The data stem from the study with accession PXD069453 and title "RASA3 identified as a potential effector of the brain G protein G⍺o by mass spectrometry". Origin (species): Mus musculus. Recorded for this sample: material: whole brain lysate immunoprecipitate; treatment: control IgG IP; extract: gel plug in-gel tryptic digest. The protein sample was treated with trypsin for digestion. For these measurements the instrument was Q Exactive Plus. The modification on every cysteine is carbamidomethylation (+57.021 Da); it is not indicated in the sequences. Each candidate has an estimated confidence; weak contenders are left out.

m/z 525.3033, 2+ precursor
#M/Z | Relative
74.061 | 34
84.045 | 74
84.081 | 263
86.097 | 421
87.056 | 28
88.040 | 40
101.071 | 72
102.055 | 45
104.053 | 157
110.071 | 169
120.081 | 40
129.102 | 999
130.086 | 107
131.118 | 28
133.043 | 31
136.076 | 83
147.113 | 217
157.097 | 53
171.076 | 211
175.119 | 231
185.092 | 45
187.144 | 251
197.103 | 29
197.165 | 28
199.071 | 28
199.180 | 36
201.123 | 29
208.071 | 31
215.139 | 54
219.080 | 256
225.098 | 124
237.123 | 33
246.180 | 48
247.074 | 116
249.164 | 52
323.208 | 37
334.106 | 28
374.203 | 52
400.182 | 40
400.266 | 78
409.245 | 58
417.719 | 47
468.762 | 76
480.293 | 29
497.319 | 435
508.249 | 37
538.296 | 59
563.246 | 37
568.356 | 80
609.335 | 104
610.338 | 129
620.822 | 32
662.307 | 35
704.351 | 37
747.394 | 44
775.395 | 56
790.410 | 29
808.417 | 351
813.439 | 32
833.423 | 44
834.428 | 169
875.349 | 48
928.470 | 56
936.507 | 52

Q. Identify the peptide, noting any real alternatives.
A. IKGENVYVK [99%]

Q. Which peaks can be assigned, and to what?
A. 129.102 -> y1-H2O; 86.097 -> immonium L/I; 808.417 -> y7; 84.081 -> immonium K-NH3; 147.113 -> y1; 130.086 -> y1-NH3; 136.076 -> immonium Y; 468.762 -> y8++; 84.045 -> immonium E-H2O; 409.245 -> y3; 936.507 -> y8; 246.180 -> y2; 102.055 -> immonium E; 400.182 -> GENV internal; 790.410 -> y7-H2O; 87.056 -> immonium N

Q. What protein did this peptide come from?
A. Isoform 2 of Band 4.1-like protein 3 (Epb41l3, Q9WV92-2), residues 553 to 561.